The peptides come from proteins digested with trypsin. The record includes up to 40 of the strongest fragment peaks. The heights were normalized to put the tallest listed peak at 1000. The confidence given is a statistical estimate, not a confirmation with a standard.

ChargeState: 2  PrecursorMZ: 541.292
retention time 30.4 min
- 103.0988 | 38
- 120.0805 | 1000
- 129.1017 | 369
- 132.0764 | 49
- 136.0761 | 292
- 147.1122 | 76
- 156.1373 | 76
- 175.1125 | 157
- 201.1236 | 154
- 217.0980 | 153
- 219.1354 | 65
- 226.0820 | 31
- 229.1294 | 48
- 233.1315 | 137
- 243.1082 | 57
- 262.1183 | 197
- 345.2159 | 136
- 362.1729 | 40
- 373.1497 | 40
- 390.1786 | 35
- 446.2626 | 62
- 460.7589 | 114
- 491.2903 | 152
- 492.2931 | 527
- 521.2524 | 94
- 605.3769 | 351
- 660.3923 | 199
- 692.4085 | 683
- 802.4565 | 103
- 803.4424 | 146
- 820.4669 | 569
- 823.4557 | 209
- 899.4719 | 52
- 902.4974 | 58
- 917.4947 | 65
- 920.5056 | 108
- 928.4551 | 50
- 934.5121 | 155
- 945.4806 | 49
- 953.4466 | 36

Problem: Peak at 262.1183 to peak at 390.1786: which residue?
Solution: The gap equals 128.0603 and corresponds to glutamine (Q), which has a residue mass of 128.0586.

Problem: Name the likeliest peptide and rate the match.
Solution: FNQSIFVAR, very strong, 99%

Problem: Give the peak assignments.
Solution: y4 at 492.2931; y5 +I at 605.3769; y6 +S at 692.4085; y7 +Q at 820.4669; y8 +N at 934.5121; b2 +FN at 262.1183; b3 +Q at 390.1786; y2-17 at 229.1294; y7-18 at 802.4565; y7-17 at 803.4424; b3-17 at 373.1497; int. SI at 201.1236; int. NQ at 243.1082; F immonium at 120.0805

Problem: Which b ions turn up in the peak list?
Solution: b2 and b3.